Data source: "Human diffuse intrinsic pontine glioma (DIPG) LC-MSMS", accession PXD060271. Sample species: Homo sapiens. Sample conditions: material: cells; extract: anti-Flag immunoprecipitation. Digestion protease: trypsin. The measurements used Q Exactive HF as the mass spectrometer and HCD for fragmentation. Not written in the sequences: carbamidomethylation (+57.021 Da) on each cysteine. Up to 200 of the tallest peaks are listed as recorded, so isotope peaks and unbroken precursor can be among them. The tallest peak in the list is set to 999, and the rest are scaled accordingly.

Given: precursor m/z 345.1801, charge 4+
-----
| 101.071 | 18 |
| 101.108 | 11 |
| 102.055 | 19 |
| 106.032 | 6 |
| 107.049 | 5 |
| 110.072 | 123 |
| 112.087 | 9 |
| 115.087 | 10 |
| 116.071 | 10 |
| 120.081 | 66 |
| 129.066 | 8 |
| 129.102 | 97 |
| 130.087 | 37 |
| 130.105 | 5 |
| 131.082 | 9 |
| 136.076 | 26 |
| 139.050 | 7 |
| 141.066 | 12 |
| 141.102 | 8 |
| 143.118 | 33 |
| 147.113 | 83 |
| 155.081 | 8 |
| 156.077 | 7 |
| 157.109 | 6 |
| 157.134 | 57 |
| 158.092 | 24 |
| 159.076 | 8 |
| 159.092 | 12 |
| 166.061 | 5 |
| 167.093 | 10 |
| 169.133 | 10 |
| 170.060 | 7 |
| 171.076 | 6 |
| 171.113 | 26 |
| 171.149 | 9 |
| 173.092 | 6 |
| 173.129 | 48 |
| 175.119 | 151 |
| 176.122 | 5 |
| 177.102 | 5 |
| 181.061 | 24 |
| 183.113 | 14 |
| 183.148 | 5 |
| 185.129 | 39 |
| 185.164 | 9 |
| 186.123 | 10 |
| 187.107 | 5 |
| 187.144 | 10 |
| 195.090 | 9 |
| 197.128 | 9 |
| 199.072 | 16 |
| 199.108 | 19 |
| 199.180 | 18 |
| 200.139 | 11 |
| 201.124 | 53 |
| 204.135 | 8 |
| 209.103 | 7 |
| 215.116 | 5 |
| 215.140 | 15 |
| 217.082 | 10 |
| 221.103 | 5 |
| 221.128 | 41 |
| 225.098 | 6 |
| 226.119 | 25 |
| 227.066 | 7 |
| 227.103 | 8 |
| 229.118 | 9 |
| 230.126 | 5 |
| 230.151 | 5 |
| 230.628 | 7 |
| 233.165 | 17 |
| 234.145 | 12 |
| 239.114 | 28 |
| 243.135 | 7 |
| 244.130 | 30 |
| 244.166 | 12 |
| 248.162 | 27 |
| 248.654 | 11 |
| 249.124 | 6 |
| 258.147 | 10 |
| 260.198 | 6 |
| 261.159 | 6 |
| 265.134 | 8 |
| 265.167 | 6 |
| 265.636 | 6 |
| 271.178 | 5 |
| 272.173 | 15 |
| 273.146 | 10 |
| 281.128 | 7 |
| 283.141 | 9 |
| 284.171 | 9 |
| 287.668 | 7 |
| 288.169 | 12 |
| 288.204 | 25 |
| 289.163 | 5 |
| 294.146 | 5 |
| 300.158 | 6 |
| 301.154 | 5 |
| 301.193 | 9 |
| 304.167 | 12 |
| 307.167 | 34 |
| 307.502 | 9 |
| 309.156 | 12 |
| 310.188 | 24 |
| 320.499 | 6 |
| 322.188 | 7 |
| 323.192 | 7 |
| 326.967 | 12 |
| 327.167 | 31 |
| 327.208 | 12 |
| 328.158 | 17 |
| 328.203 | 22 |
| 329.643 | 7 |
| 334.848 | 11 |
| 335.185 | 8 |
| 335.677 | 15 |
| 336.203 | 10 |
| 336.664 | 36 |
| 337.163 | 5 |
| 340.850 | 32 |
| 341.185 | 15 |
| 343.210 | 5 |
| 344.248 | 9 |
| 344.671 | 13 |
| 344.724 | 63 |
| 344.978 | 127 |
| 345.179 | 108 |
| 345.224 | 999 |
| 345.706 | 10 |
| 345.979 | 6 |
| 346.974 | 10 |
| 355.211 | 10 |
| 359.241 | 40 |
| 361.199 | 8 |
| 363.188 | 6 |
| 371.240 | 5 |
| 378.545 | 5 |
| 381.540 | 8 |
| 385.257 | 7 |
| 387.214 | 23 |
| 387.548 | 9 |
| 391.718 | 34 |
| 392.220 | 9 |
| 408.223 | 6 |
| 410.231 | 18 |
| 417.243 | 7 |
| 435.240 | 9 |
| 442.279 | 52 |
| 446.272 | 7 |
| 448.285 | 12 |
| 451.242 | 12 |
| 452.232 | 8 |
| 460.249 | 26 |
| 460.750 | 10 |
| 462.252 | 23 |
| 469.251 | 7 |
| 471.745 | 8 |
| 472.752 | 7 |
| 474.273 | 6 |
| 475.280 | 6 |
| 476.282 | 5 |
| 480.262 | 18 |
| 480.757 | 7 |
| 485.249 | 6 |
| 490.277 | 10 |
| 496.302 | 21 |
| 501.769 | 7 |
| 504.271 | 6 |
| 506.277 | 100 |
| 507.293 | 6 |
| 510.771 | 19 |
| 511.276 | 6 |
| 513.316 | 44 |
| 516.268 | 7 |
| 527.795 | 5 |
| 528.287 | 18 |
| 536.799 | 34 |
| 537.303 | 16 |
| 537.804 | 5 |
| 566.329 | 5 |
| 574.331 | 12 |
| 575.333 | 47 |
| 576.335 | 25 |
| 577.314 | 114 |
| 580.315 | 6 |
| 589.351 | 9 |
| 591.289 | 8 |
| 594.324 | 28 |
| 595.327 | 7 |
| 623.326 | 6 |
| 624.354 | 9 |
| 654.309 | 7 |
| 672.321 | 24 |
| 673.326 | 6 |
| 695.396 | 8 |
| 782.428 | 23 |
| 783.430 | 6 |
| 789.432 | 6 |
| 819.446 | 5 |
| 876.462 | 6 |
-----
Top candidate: EDITHSAQHALR [confident, 99%]
Mods: none
Chemical formula: C57H92N20O20
Monoisotopic mass: 1376.6797 Da
Mass error: +8.4 ppm
Explained intensity: 19%
From protein: Spermatid perinuclear RNA-binding protein (STRBP, Q96SI9)
Position in protein: 304-315
Observed mass: 1376.691 Da
Order not shown by the fragments: E1-D2
Ions assigned: imm(Q) 101.07, a1 102.06, imm(H) 110.07, imm(R-17) 112.09, y1-18 157.11, y1-17 158.09, y1 175.12, y1 M+1 176.12, a2 217.08, b2-18 227.07, y4^2 248.65, y2-17 271.18, y2 288.20, y5-17^2 304.17, y8^3 307.17, y8^3 M+1 307.50, internal HAL 322.19, internal AQH 337.16, y9^3 340.85, y9^3 M+1 341.19, p^4 345.18, y3 359.24, y10^3 378.55, y7^2 391.72, y7^2 M+1 392.22, y8-18^2 451.24, y8^2 460.25, y8^2 M+1 460.75, y4 496.30, y9-18^2 501.77, y9^2 510.77, y9^2 M+1 511.28, y5 624.35, y6 695.40, y7 782.43, y7 M+1 783.43